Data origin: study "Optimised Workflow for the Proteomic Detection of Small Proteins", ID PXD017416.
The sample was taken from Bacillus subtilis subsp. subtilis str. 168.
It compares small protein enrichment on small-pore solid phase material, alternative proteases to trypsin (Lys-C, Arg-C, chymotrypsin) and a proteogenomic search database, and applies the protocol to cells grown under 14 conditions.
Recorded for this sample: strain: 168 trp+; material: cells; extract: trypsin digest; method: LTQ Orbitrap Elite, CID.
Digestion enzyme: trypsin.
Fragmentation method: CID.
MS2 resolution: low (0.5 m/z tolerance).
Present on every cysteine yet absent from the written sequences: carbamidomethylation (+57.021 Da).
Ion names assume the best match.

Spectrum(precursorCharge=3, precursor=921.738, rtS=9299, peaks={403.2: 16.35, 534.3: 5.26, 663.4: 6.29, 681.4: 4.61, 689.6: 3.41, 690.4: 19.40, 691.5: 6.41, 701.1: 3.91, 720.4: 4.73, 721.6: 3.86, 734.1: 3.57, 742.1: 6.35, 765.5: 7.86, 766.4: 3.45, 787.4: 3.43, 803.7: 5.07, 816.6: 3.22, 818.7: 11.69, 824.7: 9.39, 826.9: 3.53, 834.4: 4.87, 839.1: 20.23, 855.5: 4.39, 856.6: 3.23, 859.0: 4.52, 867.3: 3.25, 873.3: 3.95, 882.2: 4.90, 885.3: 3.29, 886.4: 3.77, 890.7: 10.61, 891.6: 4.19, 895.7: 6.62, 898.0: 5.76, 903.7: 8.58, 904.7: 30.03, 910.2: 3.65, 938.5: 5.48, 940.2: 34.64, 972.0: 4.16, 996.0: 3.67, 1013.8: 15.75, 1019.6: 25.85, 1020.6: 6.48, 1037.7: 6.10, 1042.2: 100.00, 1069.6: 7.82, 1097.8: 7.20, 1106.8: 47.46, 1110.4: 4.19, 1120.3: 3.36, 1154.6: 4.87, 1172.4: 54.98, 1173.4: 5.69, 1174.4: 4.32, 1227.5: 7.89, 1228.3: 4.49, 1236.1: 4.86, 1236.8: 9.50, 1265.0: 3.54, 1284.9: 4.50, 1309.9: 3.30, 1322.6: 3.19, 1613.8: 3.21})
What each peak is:
mz,ion
403.2,b3-H2O
534.3,b4-H2O
663.4,b5-H2O
681.4,b5
690.4,y6
691.5,y6 M+1
701.1,y12++
720.4,b6-H2O
765.5,y13++
803.7,y7
816.6,b13++
818.7,y21-H2O+++
824.7,y21+++
839.1,y14++
867.3,b7-H2O
890.7,y8
891.6,y8 M+1
904.7,y15++
938.5,b8-H2O
940.2,y16++
1013.8,y17++
1019.6,y9
1020.6,y9 M+1
1037.7,b17++
1042.2,y18++
1069.6,b9-H2O
1106.8,y19++
1172.4,y20++
1236.1,y21++
Rank 1: EYQMEGFAMFEHMIESIEDEVAK (confidence 99%)
Modified residues: none; Chemical formula: C121H179N27O41S3; Theoretical neutral mass: 2762.1914 Da; Explained intensity: 75%; Protein match: Protein translocase subunit SecA (secA, P28366); Protein positions: 751-773; Species: Bacillus subtilis